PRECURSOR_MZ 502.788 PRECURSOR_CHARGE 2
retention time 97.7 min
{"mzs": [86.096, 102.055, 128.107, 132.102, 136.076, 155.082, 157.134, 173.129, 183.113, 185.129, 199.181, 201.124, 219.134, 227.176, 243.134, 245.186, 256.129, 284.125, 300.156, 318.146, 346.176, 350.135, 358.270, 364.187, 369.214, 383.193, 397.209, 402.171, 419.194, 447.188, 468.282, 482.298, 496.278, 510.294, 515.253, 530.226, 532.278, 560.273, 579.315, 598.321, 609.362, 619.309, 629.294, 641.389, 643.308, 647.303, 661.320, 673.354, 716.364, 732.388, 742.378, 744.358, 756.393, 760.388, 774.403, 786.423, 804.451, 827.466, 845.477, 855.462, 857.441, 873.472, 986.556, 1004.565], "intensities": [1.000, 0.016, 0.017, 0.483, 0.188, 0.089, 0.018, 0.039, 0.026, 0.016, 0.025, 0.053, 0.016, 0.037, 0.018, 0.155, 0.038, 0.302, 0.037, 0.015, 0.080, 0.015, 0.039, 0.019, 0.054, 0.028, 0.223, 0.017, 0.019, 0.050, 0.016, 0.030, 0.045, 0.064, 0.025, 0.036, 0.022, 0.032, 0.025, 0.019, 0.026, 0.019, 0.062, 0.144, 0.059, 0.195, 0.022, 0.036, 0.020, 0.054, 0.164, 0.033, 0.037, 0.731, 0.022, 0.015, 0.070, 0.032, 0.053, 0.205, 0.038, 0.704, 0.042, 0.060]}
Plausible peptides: {"VTYPGELLL": 0.99}
Modified residues: none | Elemental formula: C48H77N9O14 | Intensity explained: 85% | Bond coverage: 5 of 8 | Source protein: Costars family protein ABRACL (ABRACL, Q9P1F3) | Measured neutral mass: 1003.561 Da
Peaks accounted for: 132.102: y1; 245.186: y2; 358.270: y3; 641.389: y6; 804.451: y7; 201.124: b2; 364.187: b3; 647.303: b6; 760.388: b7; 873.472: b8; 227.176: y2-H2O; 183.113: b2-H2O; 346.176: b3-H2O; 629.294: b6-H2O; 742.378: b7-H2O; 855.462: b8-H2O; 173.129: a2; 619.309: a6; 845.477: a8; 1004.565: p; 155.082: int. PG; 243.134: int. EL; 284.125: int. PGE; 300.156: int. GEL; 318.146: int. YPG; 397.209: int. PGEL; 419.194: int. TYPG; 447.188: int. YPGE; 510.294: int. PGELL; 86.096: imm L/I; 102.055: imm E; 136.076: imm Y

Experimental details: The sample originates from Homo sapiens. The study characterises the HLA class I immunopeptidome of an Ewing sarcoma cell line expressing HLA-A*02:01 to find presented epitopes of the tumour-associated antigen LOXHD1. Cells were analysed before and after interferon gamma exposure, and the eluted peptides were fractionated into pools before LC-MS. Conditions of this sample: run type: fraction series; strain: SK-N-MC expressing HLA-A*02:01; material: cells; health: Ewing sarcoma; treatment: untreated; extract: HLA class I peptides (bb7.2 immunoprecipitation); fraction: 3. Proteolytic digestion was not part of the sample preparation. Instrument = Orbitrap Fusion.